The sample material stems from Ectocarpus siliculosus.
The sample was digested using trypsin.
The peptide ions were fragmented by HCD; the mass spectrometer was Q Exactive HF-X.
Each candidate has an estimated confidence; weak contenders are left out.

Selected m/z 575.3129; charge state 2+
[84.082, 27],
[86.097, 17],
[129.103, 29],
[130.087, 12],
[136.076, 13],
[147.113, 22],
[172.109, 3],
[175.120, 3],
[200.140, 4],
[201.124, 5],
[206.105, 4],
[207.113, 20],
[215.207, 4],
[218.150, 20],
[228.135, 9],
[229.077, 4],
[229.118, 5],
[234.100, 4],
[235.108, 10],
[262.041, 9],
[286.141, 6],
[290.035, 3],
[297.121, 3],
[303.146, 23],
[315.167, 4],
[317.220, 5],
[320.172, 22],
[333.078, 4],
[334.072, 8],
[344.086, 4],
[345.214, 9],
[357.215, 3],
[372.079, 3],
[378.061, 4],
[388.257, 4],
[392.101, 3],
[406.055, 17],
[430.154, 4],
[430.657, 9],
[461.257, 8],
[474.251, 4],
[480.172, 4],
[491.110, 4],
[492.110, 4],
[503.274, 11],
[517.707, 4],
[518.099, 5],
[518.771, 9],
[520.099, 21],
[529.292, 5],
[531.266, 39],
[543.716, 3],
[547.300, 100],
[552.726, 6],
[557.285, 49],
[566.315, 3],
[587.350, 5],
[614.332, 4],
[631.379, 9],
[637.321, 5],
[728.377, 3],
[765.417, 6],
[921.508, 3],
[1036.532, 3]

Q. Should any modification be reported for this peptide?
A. The answer is no.

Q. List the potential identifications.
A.
1. IDGVKYEPTK: 0.99

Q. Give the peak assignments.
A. 84.082 imm K-NH3 | 86.097 imm L/I | 129.103 y1-H2O | 130.087 y1-NH3 | 136.076 imm Y | 147.113 y1 | 201.124 a2 | 229.118 b2 | 286.141 b3 | 345.214 y3 | 461.257 y8 2+ | 518.771 y9 2+ | 637.321 y5 | 765.417 y6 | 921.508 y8 | 1036.532 y9

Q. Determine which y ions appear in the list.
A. y1, y3, y5, y6, y8 and y9.

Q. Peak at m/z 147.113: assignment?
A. The identity of the m/z 147.113 peak is y1: the last residue (K), charge 1+.

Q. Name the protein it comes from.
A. protochlorophyllide reductase (POR, D8LBZ8), residues 255 to 264.